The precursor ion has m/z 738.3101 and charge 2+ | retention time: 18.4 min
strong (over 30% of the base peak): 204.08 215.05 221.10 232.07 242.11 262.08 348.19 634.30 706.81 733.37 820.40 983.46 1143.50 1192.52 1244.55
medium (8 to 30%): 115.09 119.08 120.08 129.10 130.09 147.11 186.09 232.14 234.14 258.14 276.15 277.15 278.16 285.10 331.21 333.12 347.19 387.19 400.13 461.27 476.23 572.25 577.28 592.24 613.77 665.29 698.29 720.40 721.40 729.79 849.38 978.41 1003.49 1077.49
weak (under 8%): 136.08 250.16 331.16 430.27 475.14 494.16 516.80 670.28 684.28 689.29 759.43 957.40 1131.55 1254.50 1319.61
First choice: AC(+57.02)TC(+57.02)YSVGTEAEK - confident, 99%
Precursor error: -0.8 ppm
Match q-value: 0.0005
Protein match: Laminin subunit gamma-1 (PSYICH_LOCUS1094, A0A9P0G280)
Residues: 875-887
Protein's organism: Psylliodes chrysocephalus
Neutral mass: 1474.606 Da
Order taken from the database: A1-C2
Fragment assignments: 820.40 (y8) | 634.30 (y6) | 232.07 (b2) | 1244.55 (y11) | 983.46 (y9) | 1143.50 (y10) | 204.08 (a2) | 733.37 (y7) | 262.08 (C(+57.02)T internal) | 129.10 (y1-H2O) | 147.11 (y1) | 276.15 (y2) | 130.09 (y1-NH3) | 258.14 (y2-H2O) | 347.19 (y3) | 613.77 (y11-H2O²⁺) | 729.79 (precursor-NH3²⁺) | 333.12 (b3) | 577.28 (y5) | 476.23 (y4) | 572.25 (y10²⁺) | 387.19 (VGTE internal) | 136.08 (imm Y) | 475.14 (b4-H2O)
Likely also present: M(+15.99)HDVESELDEEK/2 at m/z 738.81, with 285.10 (b2) | 400.13 (b3) | 849.38 (y7) | 957.40 (b8) | 1077.49 (y9) | 1192.52 (y10)

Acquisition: The sample originates from Psylliodes chrysocephalus. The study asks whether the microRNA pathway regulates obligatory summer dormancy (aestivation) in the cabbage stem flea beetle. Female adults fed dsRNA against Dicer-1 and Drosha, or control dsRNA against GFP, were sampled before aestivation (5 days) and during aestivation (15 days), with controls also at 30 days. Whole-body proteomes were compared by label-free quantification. Sample conditions: material: whole body, adult females (pool of 4). Digestion: trypsin. MS instrument: Q Exactive | fragmentation: HCD.